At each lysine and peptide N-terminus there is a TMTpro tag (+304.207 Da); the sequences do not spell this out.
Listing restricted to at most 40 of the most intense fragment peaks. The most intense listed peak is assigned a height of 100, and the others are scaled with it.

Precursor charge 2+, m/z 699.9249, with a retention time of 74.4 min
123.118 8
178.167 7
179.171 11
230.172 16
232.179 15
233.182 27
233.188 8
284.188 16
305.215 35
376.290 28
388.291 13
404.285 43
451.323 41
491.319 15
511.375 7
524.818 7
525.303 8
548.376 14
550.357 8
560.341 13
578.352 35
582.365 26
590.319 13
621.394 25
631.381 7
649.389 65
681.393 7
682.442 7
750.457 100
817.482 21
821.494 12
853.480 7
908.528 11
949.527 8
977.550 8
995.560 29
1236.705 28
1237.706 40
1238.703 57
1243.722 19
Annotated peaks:
451.32: y1
582.37: y2
750.46: y4
821.49: y5
908.53: y6
995.56: y7
404.29: b1
491.32: b2
578.35: b3
649.39: b4
817.48: b6
977.55: y7-H2O
560.34: b3-H2O
631.38: b4-H2O
376.29: a1
550.36: a3
621.39: a4
305.22: intact tag
Leading candidate: VSSAPAMK
Confidence: very strong
Mass error: +11.1 ppm
Intensity explained: 60%
Bond coverage: 6 of 7
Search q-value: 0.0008
From protein: Synaptopodin-2 (Synpo2, Q91YE8)
Taxon: Mus musculus
Neutral mass: 1397.835 Da
Residues the ladder does not order: P5-A6

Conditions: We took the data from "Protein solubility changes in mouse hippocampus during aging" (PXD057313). Biological source: Mus musculus. The digest was prepared with trypsin. Mass spectrometer: Orbitrap Exploris 480. Fragmentation method: HCD.